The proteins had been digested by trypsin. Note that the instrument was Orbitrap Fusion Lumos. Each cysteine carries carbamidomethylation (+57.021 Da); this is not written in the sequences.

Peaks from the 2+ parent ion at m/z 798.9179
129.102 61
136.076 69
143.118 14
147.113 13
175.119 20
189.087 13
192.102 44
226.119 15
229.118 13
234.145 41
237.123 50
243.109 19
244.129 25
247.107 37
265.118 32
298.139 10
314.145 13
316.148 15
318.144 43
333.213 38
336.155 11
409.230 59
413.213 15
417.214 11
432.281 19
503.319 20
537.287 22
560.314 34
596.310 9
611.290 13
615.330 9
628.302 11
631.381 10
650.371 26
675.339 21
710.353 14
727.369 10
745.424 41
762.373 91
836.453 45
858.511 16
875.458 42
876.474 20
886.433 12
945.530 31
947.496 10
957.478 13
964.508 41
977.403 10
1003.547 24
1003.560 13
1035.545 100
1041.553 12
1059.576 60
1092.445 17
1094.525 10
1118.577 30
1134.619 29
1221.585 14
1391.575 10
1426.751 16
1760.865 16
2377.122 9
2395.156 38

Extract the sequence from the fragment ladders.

In neutral form, the 2+ precursor at m/z 798.9179 has a mass of 1595.821 Da.

Reading the y ions from the C-terminus, with water plus a proton (19.018) as the start:
y1 175.119: +156.101 = R
y3 409.230: +234.111 = a gap consistent with A + Y, or F + S, or H + P
y4 537.287: +128.057 = Q
y5 650.371: +113.084 = L/I
y6 836.453: +186.082 = W
y7 964.508: +128.055 = Q
y8 1035.545: +71.037 = A
y9 1134.619: +99.074 = V
What remains between the final y ion and the whole peptide (MH+)? 462.21 = a stretch that the mass alone does not identify

Stepping through the b ions from the N-terminus, beginning from a proton (1.007):
b2 229.118: +228.111 = a gap consistent with D + L/I, or E + V, or M + P
b3 316.148: +87.030 = S

Across the two ladders, b 316.148 to the complement of y 1134.619: 147.07 = F

Result: [gap 228.111]SFVAQWLQ[gap 234.111]R, incomplete where a mass is shown. L stands for leucine or isoleucine, which have the same mass.

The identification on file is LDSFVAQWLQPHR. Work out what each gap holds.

LD accounts for the 228.111 gap (calc. 228.111).
PH accounts for the 234.111 gap (calc. 234.112).
The peptide's calculated mass is 1595.821 Da.

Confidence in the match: very strong, 99%
Peak labels:
175.12: y1
229.12: b2
298.14: b3-H2O
316.15: b3
409.23: y3
537.29: y4
650.37: y5
836.45: y6
964.51: y7
1035.55: y8
1134.62: y9
Looks chimeric with: YTALDKWTNQLNSLNQAVVSK, 3+, precursor 798.42. Ions: y1 147.11, y2 234.15, b2 265.12, y3 333.21, b3 336.16, y4 432.28, y5 503.32, y7 745.42, y9 945.53, y10 1059.58, b10 1221.59